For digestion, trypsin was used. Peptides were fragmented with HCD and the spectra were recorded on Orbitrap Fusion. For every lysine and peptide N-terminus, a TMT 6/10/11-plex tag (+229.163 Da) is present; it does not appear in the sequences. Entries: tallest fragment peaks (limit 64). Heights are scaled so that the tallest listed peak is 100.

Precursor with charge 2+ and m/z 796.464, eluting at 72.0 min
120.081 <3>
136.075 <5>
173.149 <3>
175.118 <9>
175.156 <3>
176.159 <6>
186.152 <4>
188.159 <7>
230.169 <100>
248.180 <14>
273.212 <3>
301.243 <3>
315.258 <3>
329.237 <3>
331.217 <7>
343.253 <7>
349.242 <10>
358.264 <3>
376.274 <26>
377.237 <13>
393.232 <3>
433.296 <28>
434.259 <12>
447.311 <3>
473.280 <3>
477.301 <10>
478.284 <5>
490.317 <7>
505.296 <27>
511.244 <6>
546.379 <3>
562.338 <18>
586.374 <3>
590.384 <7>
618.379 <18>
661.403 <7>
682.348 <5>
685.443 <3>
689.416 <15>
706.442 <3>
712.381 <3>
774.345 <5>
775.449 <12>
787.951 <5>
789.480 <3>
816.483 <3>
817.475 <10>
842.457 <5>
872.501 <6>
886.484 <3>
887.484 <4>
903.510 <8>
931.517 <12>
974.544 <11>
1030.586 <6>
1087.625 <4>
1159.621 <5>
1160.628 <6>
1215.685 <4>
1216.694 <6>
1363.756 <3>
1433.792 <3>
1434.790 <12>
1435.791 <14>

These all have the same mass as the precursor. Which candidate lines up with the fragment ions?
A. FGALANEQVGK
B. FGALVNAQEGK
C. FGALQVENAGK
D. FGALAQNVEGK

Answer D: FGALAQNVEGK.

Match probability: 99%
Matched peaks:
m/z 376.274: y1
m/z 433.296: y2
m/z 562.338: y3
m/z 661.403: y4
m/z 775.449: y5
m/z 903.510: y6
m/z 974.544: y7
m/z 1087.625: y8
m/z 1215.685: y10
m/z 377.237: b1
m/z 434.259: b2
m/z 505.296: b3
m/z 618.379: b4
m/z 689.416: b5
m/z 817.475: b6
m/z 931.517: b7
m/z 1030.586: b8
m/z 1159.621: b9
m/z 358.264: y1-H2O
m/z 886.484: y6-NH3
m/z 349.242: a1
m/z 477.301: a3
m/z 590.384: a4
m/z 789.480: a6
m/z 787.951: precursor-NH3++
m/z 120.081: Imm-F
m/z 230.169: cleaved tag
m/z 887.484: y6-NH3 isotope
m/z 1160.628: b9 isotope
m/z 1216.694: y10 isotope